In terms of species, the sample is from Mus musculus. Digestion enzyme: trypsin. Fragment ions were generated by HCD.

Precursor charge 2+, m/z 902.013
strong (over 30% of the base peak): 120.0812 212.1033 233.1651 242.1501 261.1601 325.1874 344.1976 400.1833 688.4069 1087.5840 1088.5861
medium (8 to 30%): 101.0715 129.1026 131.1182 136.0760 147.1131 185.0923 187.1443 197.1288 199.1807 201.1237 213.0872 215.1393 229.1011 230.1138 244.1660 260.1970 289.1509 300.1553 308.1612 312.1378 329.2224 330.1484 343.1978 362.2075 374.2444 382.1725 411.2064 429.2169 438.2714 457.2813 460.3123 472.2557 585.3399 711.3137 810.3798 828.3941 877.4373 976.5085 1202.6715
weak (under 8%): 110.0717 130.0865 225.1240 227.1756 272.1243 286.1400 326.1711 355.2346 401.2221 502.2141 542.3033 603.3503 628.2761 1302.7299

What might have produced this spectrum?
FILQTIPSSQPMTVLK
P(correct): 0.90
Could also be: none

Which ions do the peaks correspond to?
Imm-Q at 101.0715, Imm-F at 120.0812, y1-H2O at 129.1026, y1-NH3 at 130.0865, y1 at 147.1131, a2 at 233.1651, y2 at 260.1970, b2 at 261.1601, int. PSS at 272.1243, int. PMT-H2O at 312.1378, int. LQT-H2O at 325.1874, int. PMT at 330.1484, int. LQT at 343.1978, int. ILQ at 355.2346, b3 at 374.2444, int. PSSQ at 400.1833, int. PMTV at 429.2169, y4 at 460.3123, int. PMTVL at 542.3033, b5-H2O at 585.3399, b5 at 603.3503, int. PSSQPM at 628.2761, y6 at 688.4069, y10 at 1087.5840, y10 M+1 at 1088.5861

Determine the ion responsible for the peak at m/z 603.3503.
The peak at m/z 603.3503 comes from b5, that is, the first 5 residues (FILQT), charge 1+.

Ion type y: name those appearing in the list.
y1, y2, y4, y6 and y10.